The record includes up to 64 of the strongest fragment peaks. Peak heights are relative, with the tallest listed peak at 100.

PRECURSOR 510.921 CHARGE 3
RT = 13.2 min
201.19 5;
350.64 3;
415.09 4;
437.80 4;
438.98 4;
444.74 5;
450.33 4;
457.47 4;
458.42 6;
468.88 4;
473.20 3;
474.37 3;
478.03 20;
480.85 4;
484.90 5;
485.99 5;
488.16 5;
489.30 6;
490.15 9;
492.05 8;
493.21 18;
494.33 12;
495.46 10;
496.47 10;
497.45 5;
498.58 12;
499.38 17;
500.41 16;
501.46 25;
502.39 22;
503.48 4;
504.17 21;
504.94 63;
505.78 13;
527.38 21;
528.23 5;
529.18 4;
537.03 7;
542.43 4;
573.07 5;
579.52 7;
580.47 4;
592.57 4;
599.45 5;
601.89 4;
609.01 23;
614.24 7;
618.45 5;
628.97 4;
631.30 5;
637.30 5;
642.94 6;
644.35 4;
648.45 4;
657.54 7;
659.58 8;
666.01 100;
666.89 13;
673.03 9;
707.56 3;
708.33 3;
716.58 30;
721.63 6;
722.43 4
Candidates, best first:
#1 VTNYVC(+57.02)SQPLHGR - 98%
PTMs: carbamidomethylation on C6; Share of listed intensity explained: 36%; Cleavages seen: 4 of 12; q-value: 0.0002; Protein: Latent-transforming growth factor beta-binding protein 2 (LTBP2, A0A3Q2GXC3); Protein positions: 1588-1600; Species: Equus caballus; Order not fixed by the main ion series: V5-R13
Annotation: b2 (201.19), precursor-H2O^3 (504.94), y9^2 (527.38), y10^2 (609.01), y11^2 (666.01), y12^2 (716.58)

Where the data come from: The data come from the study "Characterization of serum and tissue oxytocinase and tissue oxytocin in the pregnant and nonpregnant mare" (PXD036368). The sample was prepared from Equus caballus. Digestion protease: trypsin. The peptides were measured on Orbitrap Fusion. Fragments were measured at unit resolution, so match them within 0.5 m/z.